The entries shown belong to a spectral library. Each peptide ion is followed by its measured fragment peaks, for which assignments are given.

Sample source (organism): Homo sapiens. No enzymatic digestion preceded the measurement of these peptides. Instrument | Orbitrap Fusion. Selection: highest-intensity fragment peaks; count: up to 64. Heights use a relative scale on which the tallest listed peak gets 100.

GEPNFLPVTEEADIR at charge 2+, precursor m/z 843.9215
- 173.47/4
- 212.10/8 "internal-PN"
- 288.20/6 "y2"
- 359.17/11 "internal-PNF"
- 376.20/1
- 427.23/3
- 444.26/3
- 472.26/4 "internal-PNFL"
- 545.24/4 "b5"
- 613.30/1
- 630.33/2 "a6"
- 658.32/4 "b6"
- 750.88/3 "y13^2"
- 833.40/3 "y7"
- 932.47/2 "y8"
- 1029.52/100 "y9"
- 1095.54/1
- 1142.60/14 "y10"
- 1281.36/1
- 1289.66/6 "y11"
How sure: near certain